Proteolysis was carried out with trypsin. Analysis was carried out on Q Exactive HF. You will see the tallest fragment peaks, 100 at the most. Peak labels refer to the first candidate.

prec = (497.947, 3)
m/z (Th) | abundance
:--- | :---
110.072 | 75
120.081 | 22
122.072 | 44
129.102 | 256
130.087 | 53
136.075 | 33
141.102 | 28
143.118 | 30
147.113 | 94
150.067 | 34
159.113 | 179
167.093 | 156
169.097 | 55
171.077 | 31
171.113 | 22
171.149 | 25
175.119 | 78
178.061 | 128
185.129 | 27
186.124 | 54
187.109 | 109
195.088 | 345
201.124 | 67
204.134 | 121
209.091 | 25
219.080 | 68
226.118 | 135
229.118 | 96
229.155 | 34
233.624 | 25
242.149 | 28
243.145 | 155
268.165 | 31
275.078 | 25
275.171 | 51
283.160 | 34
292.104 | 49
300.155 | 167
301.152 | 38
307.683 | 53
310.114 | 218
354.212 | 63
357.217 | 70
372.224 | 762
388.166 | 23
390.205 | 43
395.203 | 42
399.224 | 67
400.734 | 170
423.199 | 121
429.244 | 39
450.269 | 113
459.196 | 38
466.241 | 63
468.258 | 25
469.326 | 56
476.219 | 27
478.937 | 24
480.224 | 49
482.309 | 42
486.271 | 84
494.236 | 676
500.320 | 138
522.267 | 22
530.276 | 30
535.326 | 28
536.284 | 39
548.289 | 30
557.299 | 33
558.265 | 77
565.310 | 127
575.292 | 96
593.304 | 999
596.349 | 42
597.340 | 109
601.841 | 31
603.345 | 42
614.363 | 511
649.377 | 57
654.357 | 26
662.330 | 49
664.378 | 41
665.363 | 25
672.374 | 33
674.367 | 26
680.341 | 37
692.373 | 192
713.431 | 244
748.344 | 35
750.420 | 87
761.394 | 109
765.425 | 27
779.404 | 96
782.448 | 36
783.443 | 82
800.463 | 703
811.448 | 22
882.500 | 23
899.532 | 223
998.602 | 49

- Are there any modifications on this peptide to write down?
  No, none.

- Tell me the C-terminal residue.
  It is lysine (K).

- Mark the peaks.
  110.07 = immonium H, 129.10 = y1-H2O, 130.09 = y1-NH3, 141.10 = internal-PA-CO, 143.12 = internal-AV-CO, 147.11 = y1, 167.09 = a2, 169.10 = internal-PA, 171.11 = internal-AV, 185.13 = internal-LA, 186.12 = y2-H2O, 187.11 = y2-NH3, 195.09 = b2, 201.12 = internal-DL-CO, 204.13 = y2, 226.12 = internal-PAG, 229.12 = internal-DL, 242.15 = y5-NH3++, 243.15 = internal-NK, 275.17 = y3, 292.10 = b3-H2O, 300.16 = internal-DLA, 301.15 = internal-SVN, 307.68 = y6++, 310.11 = b3, 354.21 = y4-H2O, 357.22 = y7++, 372.22 = y4, 390.21 = b8++, 395.20 = a4, 399.22 = internal-DLAV, 400.73 = y8++, 423.20 = b4, 429.24 = internal-SVNK, 450.27 = y9++, 466.24 = a5, 478.94 = y14+++, 494.24 = b5, 500.32 = y5, 535.33 = y11++, 565.31 = a6, 575.29 = b6-H2O, 593.30 = b6, 597.34 = y6-NH3, 614.36 = y6, 649.38 = y13++, 664.38 = a7, 674.37 = b7-H2O, 692.37 = b7, 713.43 = y7, 761.39 = b8-H2O, 779.40 = b8, 782.45 = y8-H2O, 783.44 = y8-NH3, 800.46 = y8, 882.50 = y9-NH3, 899.53 = y9, 998.60 = y10

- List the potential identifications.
  GHDLAVVSVNKPAGK
Confidence: very strong
Lower-ranked matches: -